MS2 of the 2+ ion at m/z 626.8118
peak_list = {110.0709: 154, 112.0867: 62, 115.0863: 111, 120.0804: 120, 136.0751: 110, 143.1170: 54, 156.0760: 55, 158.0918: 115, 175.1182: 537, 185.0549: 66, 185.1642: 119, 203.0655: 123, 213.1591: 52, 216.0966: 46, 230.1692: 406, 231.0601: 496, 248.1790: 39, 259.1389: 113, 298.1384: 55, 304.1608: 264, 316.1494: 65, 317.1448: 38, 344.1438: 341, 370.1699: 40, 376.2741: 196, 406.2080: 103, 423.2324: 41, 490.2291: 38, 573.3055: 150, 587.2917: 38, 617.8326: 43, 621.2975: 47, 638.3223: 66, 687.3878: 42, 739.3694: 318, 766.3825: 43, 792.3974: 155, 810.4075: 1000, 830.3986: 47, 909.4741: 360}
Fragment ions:
mz,ion
112.0867,Imm-R-NH3
120.0804,Imm-F
158.0918,y1-NH3
175.1182,y1
185.1642,internal-LV-CO
203.0655,a2
213.1591,internal-LV
216.0966,internal-TN
231.0601,b2
259.1389,y2-NH3
316.1494,a3
317.1448,internal-TNT
344.1438,b3
406.2080,y3-NH3
423.2324,y3
621.2975,y5-NH3
638.3223,y5
739.3694,y6
792.3974,y7-H2O
810.4075,y7
909.4741,y8
Assignment: DDLVATNTFTR (0.99)
Elemental formula: C53H85N15O20 | Calculated mass: 1251.6095 Da | Mass error: -0.4 ppm | Backbone bonds with an ion: 7 of 10 | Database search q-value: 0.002 | From protein: Uncharacterized protein (CHLRE_01g015850v5, A8HPK6) | Protein positions: 281-291 | Protein's organism: Chlamydomonas reinhardtii | Measured neutral mass: 1251.609 Da

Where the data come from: The sample analysed here came from Chlamydomonas reinhardtii. Sample details: method: TMT 6-plex, Q Exactive Plus. The peptides result from digestion with trypsin. These are HCD spectra.